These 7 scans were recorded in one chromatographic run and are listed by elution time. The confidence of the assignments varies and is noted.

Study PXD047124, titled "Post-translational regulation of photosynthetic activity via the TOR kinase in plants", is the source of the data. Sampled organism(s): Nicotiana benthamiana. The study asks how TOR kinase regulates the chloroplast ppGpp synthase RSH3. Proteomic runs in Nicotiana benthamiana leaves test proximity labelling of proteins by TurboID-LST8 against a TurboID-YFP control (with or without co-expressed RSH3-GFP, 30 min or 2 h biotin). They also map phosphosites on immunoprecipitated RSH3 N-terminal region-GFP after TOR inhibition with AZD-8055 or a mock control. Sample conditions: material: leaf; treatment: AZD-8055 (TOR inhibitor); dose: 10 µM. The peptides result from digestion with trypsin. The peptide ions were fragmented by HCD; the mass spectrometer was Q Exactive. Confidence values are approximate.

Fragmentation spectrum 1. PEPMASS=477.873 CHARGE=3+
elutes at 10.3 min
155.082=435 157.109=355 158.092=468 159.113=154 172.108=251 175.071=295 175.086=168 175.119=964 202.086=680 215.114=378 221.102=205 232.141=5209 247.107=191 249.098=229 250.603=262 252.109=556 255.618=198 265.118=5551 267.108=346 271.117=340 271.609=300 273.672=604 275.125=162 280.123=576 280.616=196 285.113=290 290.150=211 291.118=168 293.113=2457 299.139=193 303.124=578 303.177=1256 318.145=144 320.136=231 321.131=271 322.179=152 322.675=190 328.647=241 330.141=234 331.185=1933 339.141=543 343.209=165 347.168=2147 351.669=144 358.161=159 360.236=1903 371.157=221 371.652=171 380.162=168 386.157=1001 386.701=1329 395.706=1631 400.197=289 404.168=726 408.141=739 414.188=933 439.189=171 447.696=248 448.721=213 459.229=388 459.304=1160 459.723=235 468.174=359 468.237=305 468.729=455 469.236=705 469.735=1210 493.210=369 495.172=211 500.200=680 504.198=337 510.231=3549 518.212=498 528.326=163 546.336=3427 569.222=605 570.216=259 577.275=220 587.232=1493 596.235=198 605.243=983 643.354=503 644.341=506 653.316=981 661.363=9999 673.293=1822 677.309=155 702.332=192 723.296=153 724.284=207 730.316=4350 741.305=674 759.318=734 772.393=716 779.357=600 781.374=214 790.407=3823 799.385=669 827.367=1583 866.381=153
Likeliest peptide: EHHNSPGYYDGR
Match probability: 75%
Alternatives: none
Interpreted peaks: 232.14 -> y_2 | 730.32 -> y_6 | 510.23 -> y_4 | 347.17 -> y_3 | 673.29 -> y_5 | 827.37 -> y_7 | 587.23 -> b_5-H2O | 386.16 -> b_3-H2O | 605.24 -> b_5 | 175.12 -> y_1 | 414.19 -> y_7++ | 759.32 -> b_7 | 404.17 -> b_3 | 500.20 -> b_4-H2O | 741.31 -> b_7-H2O | 303.12 -> b_5++ | 339.14 -> HNS internal | 518.21 -> b_4 | 158.09 -> y_1-NH3 | 215.11 -> y_2-NH3 | 157.11 -> y_1-H2O | 267.11 -> b_2 | 321.13 -> HNS-H2O internal | 250.60 -> b_4-H2O++ | 330.14 -> y_3-NH3 | 249.10 -> b_2-H2O | 371.16 -> b_7-H2O++ | 596.24 -> PGYYD internal | 255.62 -> y_4++ | 247.11 -> y_4-NH3++ | 371.65 -> b_7-NH3++ | 380.16 -> b_7++ | 318.15 -> PGY internal

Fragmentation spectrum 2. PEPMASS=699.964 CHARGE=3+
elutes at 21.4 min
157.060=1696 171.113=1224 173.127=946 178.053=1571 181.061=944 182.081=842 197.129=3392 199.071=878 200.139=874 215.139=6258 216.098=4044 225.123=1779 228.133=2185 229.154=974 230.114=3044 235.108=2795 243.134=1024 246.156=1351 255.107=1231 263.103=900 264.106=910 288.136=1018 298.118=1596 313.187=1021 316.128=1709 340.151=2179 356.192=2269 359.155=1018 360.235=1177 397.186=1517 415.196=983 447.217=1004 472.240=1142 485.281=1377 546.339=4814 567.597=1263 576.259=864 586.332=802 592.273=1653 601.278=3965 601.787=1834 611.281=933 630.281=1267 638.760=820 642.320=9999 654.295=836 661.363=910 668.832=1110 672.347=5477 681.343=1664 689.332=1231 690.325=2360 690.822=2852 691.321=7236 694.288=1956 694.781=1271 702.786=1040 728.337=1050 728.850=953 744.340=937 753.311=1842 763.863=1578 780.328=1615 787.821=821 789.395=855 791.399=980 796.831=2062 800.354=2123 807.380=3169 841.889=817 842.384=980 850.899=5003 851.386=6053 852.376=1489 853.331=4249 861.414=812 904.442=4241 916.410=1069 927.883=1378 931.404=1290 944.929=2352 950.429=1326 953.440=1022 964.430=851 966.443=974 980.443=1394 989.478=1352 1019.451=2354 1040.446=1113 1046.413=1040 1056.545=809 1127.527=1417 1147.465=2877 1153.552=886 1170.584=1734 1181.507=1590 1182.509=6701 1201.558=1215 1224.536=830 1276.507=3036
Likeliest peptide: EIDFSTQETDMSHEEGNK picked at isotope +1
Match probability: 99%
Alternatives: none
Interpreted peaks: 215.14 -> a_2 | 1276.51 -> y_11 | 1147.47 -> y_10 | 340.15 -> b_3-H2O | 800.35 -> y_7 | 796.83 -> y_14++ | 694.29 -> y_12-NH3++ | 753.31 -> y_13++ | 225.12 -> b_2-H2O | 592.27 -> b_5 | 927.88 -> y_16++ | 950.43 -> b_8 | 931.40 -> y_8 | 702.79 -> y_12++ | 1046.41 -> y_9 | 243.13 -> b_2 | 447.22 -> y_4 | 576.26 -> y_5 | 787.82 -> y_14-H2O++ | 638.76 -> y_11++

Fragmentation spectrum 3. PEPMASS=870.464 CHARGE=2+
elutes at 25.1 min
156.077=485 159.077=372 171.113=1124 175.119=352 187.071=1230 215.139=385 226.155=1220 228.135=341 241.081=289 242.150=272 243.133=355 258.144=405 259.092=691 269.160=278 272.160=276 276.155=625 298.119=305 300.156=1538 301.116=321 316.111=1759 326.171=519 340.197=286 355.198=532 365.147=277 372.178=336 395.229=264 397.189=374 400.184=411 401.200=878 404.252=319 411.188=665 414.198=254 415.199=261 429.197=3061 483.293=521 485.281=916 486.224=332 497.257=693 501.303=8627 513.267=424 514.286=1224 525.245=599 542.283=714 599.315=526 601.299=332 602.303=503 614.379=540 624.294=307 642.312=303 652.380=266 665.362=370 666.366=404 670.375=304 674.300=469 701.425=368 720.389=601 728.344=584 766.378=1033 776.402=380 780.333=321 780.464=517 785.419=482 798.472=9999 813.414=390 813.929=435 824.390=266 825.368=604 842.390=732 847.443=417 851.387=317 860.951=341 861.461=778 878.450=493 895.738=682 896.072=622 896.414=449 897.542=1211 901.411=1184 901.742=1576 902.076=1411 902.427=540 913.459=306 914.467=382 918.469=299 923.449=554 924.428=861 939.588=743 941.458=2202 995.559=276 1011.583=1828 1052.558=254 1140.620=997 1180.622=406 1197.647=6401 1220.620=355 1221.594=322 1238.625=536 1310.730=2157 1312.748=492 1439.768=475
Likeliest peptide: LAEELGDNVPSLPKEK picked at isotope +1
Match probability: 99%
Alternatives: none
Interpreted peaks: 798.47 -> y_7 | 501.30 -> y_4 | 429.20 -> EELG internal | 941.46 -> b_9 | 1011.58 -> y_9 | 300.16 -> ELG internal | 897.54 -> y_8 | 924.43 -> b_9-NH3 | 842.39 -> b_8 | 276.16 -> y_2 | 825.37 -> b_8-NH3 | 728.34 -> b_7 | 923.45 -> b_9-H2O | 1238.63 -> b_12 | 355.20 -> PKE internal | 483.29 -> y_4-H2O | 780.46 -> y_7-H2O | 400.18 -> LGDN internal | 258.14 -> y_2-H2O | 813.41 -> y_15++ | 914.47 -> a_9 13C | 701.43 -> y_6 | 1220.62 -> b_12-H2O | 860.95 -> precursor-H2O++ | 372.18 -> EEL internal | 1221.59 -> b_12-NH3 | 404.25 -> y_3 | 913.46 -> a_9 | 395.23 -> PSLP internal

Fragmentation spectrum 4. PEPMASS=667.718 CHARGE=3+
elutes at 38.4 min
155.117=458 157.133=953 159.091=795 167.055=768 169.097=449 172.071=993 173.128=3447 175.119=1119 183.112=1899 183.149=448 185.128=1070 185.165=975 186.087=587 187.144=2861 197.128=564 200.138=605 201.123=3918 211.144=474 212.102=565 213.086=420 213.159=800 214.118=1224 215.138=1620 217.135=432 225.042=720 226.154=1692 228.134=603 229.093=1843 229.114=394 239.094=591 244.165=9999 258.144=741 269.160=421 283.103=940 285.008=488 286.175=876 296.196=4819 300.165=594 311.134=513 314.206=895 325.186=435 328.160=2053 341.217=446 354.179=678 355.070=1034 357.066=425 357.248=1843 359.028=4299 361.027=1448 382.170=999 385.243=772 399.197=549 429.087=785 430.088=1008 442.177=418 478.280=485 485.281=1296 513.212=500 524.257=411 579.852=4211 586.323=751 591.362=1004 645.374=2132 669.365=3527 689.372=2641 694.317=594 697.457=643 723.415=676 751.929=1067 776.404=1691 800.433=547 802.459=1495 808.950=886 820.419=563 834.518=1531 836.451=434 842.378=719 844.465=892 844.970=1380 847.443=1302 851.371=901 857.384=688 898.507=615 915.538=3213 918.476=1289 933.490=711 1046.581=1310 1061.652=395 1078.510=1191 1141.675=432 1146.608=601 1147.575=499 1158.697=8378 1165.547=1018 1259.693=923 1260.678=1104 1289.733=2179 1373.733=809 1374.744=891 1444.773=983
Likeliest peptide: VTIANGGVMPNIHNLLLPK
Match probability: 99%
Alternatives: none
Interpreted peaks: 244.17 -> y_2 | 1158.70 -> y_10 | 296.20 -> b_3-H2O | 579.85 -> y_10++ | 201.12 -> b_2 | 173.13 -> a_2 | 689.37 -> PNIHNL internal | 1289.73 -> y_11 | 645.37 -> y_11++ | 328.16 -> NGGV internal | 183.11 -> b_2-H2O | 229.09 -> NGG internal | 357.25 -> y_3 | 226.15 -> y_2-H2O | 834.52 -> y_7 | 844.97 -> y_16++ 13C | 214.12 -> GGV internal | 751.93 -> y_14++ | 314.21 -> b_3 | 844.47 -> y_16++ | 808.95 -> y_15++ | 286.18 -> TIA internal | 385.24 -> b_4 | 723.42 -> y_13++ | 697.46 -> y_6 | 800.43 -> y_15-NH3++ | 341.22 -> NLL internal | 325.19 -> PNI internal | 1141.68 -> y_10-NH3 | 1061.65 -> y_9

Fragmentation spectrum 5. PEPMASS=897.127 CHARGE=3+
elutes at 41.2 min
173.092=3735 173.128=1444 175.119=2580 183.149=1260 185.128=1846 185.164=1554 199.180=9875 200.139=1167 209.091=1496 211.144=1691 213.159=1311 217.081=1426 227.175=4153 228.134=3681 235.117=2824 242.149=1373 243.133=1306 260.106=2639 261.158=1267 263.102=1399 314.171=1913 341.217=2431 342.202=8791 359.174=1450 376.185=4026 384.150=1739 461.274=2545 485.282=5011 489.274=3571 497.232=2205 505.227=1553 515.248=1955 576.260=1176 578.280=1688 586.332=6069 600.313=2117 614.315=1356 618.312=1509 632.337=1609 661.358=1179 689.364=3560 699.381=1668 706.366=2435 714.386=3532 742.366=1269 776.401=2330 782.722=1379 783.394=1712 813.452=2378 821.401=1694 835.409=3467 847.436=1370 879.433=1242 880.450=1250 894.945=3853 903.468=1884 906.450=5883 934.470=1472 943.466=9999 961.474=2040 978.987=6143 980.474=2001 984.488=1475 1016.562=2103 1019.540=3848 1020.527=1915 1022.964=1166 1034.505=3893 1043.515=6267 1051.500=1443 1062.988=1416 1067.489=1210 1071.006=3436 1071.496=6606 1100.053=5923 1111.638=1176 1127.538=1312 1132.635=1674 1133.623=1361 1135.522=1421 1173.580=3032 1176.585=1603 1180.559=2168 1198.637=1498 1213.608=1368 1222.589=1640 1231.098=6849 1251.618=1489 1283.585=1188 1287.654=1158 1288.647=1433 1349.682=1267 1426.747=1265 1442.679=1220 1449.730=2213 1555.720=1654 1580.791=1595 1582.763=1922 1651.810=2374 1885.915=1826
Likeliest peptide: LLDFLEAPHAMTSELLAEKEQSSK picked at isotope +2
Match probability: 99%
Alternatives: none
Interpreted peaks: 943.47 -> y_17++ | 199.18 -> a_2 | 342.20 -> b_3 | 1231.10 -> y_22++ | 1043.52 -> y_19++ | 978.99 -> y_18++ | 1100.05 -> y_20++ | 906.45 -> y_8 | 227.18 -> b_2 | 376.19 -> LDF internal | 1034.51 -> y_19-H2O++ | 894.95 -> y_16++ | 1019.54 -> y_9 | 489.27 -> b_4 | 835.41 -> y_7 | 1173.58 -> y_21++ | 235.12 -> PH internal | 461.27 -> a_4 | 706.37 -> y_6 | 1651.81 -> y_15 | 1449.73 -> y_13 | 515.25 -> EKEQ internal | 314.17 -> LEA internal | 185.13 -> LA internal | 1885.92 -> y_17 | 578.28 -> y_5 | 1132.64 -> y_10 | 1555.72 -> b_14 | 1222.59 -> y_22-NH3++ | 1580.79 -> y_14 | 505.23 -> DFLE internal | 934.47 -> y_17-H2O++ | 217.08 -> SE internal | 263.10 -> DF internal | 782.72 -> y_21+++ | 243.13 -> LE internal | 261.16 -> FL internal | 1287.65 -> y_23++

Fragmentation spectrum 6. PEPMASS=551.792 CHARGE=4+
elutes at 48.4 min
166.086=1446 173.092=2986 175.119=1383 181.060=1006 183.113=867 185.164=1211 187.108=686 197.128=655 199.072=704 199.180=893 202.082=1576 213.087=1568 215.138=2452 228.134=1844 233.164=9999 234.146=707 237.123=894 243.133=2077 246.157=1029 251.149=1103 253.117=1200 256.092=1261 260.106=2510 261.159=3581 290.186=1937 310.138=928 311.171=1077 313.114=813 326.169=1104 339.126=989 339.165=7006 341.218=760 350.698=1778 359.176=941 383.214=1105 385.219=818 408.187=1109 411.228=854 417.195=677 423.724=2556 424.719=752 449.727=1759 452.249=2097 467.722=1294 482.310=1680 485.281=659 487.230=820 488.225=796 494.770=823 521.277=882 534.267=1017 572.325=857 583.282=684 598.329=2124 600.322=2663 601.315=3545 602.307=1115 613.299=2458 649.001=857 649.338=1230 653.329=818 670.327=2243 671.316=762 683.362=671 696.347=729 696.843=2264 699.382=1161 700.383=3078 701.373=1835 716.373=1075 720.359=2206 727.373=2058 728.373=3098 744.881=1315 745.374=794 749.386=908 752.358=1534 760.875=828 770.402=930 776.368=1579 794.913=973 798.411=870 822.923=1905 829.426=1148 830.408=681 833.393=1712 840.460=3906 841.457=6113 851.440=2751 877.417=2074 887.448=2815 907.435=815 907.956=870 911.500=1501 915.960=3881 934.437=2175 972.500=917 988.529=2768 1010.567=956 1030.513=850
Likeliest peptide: IFLENVIRDAVTYTE(cam)HAR
Match probability: 55%
Alternatives: IFLENVIRDAVTYTEH(cam)AR (confidence 20%)
Interpreted peaks for the first candidate: 233.16 -> a_2 | 915.96 -> y_15++ | 261.16 -> b_2 | 851.44 -> y_14++ | 670.33 -> y_5 | 934.44 -> y_7 | 833.39 -> y_6 | 175.12 -> y_1 | 744.88 -> y_12++ | 467.72 -> y_7++ | 383.21 -> y_3 | 246.16 -> y_2 | 972.50 -> y_16++ | 385.22 -> IRD internal | 417.20 -> y_6++

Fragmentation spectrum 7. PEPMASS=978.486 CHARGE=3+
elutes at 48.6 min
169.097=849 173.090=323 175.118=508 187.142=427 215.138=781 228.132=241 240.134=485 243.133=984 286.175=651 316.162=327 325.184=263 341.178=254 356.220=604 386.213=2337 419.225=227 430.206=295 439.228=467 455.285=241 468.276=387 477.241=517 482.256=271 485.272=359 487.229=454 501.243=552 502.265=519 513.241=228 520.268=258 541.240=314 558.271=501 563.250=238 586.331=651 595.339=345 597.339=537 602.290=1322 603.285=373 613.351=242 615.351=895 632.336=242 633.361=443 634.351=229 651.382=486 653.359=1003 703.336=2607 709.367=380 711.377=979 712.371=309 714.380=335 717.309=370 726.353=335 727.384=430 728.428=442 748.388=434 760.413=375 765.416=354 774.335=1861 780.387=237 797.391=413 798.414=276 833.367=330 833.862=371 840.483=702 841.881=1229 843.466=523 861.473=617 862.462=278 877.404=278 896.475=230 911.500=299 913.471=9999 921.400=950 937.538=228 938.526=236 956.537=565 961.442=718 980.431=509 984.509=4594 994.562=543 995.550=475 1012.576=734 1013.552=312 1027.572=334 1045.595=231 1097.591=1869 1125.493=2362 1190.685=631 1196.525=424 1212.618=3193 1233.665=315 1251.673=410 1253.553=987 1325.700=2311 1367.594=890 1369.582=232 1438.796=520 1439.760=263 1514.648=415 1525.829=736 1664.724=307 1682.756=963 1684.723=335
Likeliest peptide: IEIVGTNIATPAAPAFNGAFGFGDTN(deam)GGPR
Match probability: 99%
Alternatives: none
Interpreted peaks: 1125.49 -> y_11 | 386.21 -> y_4 | 774.34 -> y_8 | 602.29 -> y_6 | 841.88 -> y_17++ | 1253.55 -> y_13 | 243.13 -> b_2 | 1682.76 -> y_17 | 921.40 -> y_9 | 1367.59 -> y_14 | 215.14 -> a_2 | 1012.58 -> b_10 | 961.44 -> y_20++ | 840.48 -> b_8 | 286.18 -> IAT internal | 356.22 -> b_3 | 501.24 -> y_5 | 994.56 -> b_10-H2O | 175.12 -> y_1 | 240.13 -> PAA internal | 995.55 -> b_10-NH3 | 487.23 -> PAFNG internal | 1196.53 -> y_12 | 1514.65 -> y_15 | 1251.67 -> b_13 | 833.86 -> y_17-NH3++ 13C | 717.31 -> y_7 | 595.34 -> b_6-H2O | 833.37 -> y_17-NH3++ | 1233.67 -> b_13-H2O | 1664.72 -> y_17-H2O | 430.21 -> PAFN internal | 877.40 -> y_18++ | 341.18 -> ATPA internal | 613.35 -> b_6 | 455.29 -> b_4 | 563.25 -> y_11++